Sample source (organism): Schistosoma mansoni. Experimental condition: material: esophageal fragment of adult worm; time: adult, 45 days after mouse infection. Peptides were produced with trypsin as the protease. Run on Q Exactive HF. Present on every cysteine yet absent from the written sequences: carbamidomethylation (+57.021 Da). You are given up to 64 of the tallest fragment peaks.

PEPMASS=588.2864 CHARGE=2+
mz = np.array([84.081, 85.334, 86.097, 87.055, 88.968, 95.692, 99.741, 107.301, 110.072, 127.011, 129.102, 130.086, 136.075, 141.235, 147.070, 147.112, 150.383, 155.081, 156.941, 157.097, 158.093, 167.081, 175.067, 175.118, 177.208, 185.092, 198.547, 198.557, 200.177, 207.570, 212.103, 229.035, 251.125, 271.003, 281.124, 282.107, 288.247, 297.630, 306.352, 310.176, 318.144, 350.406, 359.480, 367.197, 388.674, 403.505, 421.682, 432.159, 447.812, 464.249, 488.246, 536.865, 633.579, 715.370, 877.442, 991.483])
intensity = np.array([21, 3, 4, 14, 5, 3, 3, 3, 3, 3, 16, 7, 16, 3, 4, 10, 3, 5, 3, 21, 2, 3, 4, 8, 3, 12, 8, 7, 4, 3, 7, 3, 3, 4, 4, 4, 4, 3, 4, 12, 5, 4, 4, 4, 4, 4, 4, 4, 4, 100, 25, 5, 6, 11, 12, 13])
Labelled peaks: 84.081 = immonium K-NH3; 87.055 = immonium N; 129.102 = y1-H2O; 130.086 = y1-NH3; 136.075 = immonium Y; 147.112 = y1; 155.081 = internal PG; 157.097 = a2; 167.081 = b2-H2O; 185.092 = b2; 212.103 = internal PN; 281.124 = b3-H2O; 282.107 = b3-NH3; 310.176 = y2; 318.144 = internal PGY; 367.197 = y3; 464.249 = y4; 877.442 = y8; 991.483 = y9
Best hit: SPNANVEPGYK - high, 99%
Chemical formula: C51H78N14O18
Calculated monoisotopic mass: 1174.5619 Da
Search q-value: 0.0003
Observed mass: 1174.558 Da